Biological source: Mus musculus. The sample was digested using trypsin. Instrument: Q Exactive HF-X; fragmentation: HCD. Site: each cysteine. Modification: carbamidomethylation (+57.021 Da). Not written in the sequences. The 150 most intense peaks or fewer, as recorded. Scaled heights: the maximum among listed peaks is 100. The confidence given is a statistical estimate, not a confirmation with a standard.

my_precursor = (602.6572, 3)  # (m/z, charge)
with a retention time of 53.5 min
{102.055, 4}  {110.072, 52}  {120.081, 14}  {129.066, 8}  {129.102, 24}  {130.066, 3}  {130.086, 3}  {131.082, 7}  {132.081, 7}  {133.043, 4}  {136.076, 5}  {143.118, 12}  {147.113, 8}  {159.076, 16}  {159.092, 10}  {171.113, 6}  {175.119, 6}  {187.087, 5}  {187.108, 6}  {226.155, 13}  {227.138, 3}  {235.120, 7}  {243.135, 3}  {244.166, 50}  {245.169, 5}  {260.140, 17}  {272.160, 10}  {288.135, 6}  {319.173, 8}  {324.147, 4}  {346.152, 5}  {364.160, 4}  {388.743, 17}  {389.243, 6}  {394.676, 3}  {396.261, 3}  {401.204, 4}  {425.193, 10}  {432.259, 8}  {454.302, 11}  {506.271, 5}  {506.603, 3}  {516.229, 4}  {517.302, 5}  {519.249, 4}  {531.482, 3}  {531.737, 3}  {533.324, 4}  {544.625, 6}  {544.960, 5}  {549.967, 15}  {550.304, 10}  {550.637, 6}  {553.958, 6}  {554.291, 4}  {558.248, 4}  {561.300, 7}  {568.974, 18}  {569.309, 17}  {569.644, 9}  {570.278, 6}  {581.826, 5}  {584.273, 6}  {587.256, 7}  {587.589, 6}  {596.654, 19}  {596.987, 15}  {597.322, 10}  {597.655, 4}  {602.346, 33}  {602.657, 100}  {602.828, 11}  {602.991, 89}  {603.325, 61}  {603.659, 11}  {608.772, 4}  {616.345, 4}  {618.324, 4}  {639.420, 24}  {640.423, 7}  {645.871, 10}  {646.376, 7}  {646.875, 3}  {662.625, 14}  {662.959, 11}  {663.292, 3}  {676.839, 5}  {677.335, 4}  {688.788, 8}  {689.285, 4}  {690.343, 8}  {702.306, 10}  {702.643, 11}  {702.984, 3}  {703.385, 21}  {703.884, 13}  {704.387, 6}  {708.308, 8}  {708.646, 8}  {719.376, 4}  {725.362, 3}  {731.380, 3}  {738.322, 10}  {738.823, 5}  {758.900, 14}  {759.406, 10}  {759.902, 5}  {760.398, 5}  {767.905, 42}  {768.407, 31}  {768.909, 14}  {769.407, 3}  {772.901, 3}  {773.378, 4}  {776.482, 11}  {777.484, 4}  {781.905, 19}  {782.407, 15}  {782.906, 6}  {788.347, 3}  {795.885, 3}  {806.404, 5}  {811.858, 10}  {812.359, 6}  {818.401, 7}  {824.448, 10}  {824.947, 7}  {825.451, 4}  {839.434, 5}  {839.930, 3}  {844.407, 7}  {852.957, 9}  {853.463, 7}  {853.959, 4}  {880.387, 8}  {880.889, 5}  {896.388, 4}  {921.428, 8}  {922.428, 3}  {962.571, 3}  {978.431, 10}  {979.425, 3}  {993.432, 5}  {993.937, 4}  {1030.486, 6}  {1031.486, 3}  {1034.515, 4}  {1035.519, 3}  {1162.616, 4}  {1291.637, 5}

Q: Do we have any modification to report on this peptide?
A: No, nothing to report.

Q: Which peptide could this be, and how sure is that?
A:
  TGIEDKEAWHGKPLPK: 0.99

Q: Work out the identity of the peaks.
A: 102.055 imm. E, 110.072 imm. H, 129.102 y1-H2O, 130.086 y1-NH3, 131.082 a2, 143.118 int(GI-CO), 147.113 y1, 159.076 b2, 159.092 imm. W, 171.113 int(GI), 226.155 y2-H2O, 227.138 y2-NH3, 243.135 int(IE), 244.166 y2, 245.169 y2 iso1, 272.160 b3, 324.147 int(WH), 388.743 y7 2+, 389.243 y7 2+ iso1, 396.261 int(GKPL), 401.204 b4, 454.302 y4, 516.229 b5, 517.302 y9 2+, 549.967 y14 3+, 550.304 y14 3+ iso1, 550.637 y14 3+ iso2, 568.974 y15 3+, 569.309 y15 3+ iso1, 569.644 y15 3+ iso2, 581.826 y10 2+, 584.273 b10 2+, 596.654 p-H2O 3+, 596.987 p-H2O 3+ iso1, 597.322 p-H2O 3+ iso2, 597.655 p-H2O 3+ iso3, 602.657 p 3+, 602.991 p 3+ iso1, 603.325 p 3+ iso2, 603.659 p 3+ iso3, 639.420 y6, 640.423 y6 iso1, 645.871 y11 2+, 646.376 y11 2+ iso1, 646.875 y11 2+ iso2, 676.839 b12 2+, 677.335 b12 2+ iso1, 703.385 y12 2+, 703.884 y12 2+ iso1, 704.387 y12 2+ iso2, 725.362 b13 2+, 758.900 y13-H2O 2+, 759.406 y13-H2O 2+ iso1, 759.902 y13-H2O 2+ iso2, 760.398 y13-H2O 2+ iso3, 767.905 y13 2+, 768.407 y13 2+ iso1, 768.909 y13 2+ iso2, 769.407 y13 2+ iso3, 772.901 b14-H2O 2+, 773.378 b7, 776.482 y7, 777.484 y7 iso1, 781.905 b14 2+, 782.407 b14 2+ iso1, 782.906 b14 2+ iso2, 824.448 y14 2+, 824.947 y14 2+ iso1, 825.451 y14 2+ iso2, 844.407 b8, 852.957 y15 2+, 853.463 y15 2+ iso1, 853.959 y15 2+ iso2, 962.571 y8, 1030.486 b9, 1031.486 b9 iso1